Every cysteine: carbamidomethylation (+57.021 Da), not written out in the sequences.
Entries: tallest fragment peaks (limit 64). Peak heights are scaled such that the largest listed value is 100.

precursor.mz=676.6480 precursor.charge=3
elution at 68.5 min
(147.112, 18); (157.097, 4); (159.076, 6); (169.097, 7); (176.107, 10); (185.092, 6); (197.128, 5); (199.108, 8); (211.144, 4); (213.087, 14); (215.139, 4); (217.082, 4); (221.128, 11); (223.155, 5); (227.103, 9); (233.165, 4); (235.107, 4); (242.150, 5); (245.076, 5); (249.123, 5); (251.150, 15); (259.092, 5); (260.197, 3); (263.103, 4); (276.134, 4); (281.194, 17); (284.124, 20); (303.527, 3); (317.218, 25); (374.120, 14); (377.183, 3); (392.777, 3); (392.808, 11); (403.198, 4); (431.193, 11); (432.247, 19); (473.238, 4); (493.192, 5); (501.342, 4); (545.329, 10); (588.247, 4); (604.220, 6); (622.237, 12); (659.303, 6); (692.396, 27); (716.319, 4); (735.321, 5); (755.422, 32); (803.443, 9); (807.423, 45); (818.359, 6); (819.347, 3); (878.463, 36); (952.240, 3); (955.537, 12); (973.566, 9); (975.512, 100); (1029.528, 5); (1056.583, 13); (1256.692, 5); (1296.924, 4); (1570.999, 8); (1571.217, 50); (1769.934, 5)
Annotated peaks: 147.112 y1, 159.076 TG internal, 169.097 PA internal, 197.128 LT-18 internal, 215.139 LT internal, 217.082 TD internal, 221.128 a2, 235.107 DF-28 internal, 245.076 DE internal, 249.123 b2, 259.092 EE internal, 260.197 y2, 263.103 DF internal, 284.124 PAD internal, 317.218 y3, 374.120 DEE internal, 431.193 PADF internal, 432.247 y4, 493.192 b4, 545.329 y5, 604.220 b5-18, 622.237 b5, 659.303 PADFID internal, 692.396 y6, 735.321 b6, 807.423 y7, 818.359 b7-18, 878.463 y8, 975.512 y9
Suggested sequence: FTDEELTGCPADFIDGLK (firm)
Modifications: only the fixed ones; Calculated mass: 2026.9194 Da; Bonds covered: 13 of 17; Neutral mass: 2026.922 Da

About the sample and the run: Organism of origin: Schistosoma mansoni. Conditions of this sample: material: esophageal fragment; time: adult, 45 days after mouse infection. Digestion: trypsin.